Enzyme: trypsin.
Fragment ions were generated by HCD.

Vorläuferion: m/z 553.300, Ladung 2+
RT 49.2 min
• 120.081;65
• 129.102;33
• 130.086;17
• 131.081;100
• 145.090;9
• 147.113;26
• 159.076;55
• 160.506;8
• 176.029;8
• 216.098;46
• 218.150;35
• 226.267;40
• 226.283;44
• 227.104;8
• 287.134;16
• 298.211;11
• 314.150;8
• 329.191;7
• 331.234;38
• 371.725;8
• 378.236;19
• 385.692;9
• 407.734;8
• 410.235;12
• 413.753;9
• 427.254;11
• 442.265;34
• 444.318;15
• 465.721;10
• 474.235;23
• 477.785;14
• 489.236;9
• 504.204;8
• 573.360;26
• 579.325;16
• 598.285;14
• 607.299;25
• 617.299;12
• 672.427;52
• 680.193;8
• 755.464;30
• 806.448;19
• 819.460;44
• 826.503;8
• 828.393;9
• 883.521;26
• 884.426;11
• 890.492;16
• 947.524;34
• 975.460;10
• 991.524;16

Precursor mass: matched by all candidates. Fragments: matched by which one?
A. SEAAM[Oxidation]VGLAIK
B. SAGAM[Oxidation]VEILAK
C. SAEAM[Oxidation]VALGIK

B - SAGAM[Oxidation]VEILAK. b and y ions matched: 3 for A, 13 for B and 3 for C.

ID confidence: 0.99
Peak annotations: 129.10 -> y1-H2O; 130.09 -> y1-NH3; 131.08 -> a2; 147.11 -> y1; 159.08 -> b2; 216.10 -> b3; 218.15 -> y2; 287.13 -> b4; 298.21 -> int ILA; 331.23 -> y3; 378.24 -> y7-CH4SO^2; 410.24 -> y7^2; 427.25 -> int EILA; 444.32 -> y4; 489.24 -> int M[Oxidation]VEI; 573.36 -> y5; 598.29 -> b7-CH4SO; 672.43 -> y6; 755.46 -> y7-CH4SO; 819.46 -> y7; 826.50 -> y8-CH4SO; 883.52 -> y9-CH4SO; 890.49 -> y8; 947.52 -> y9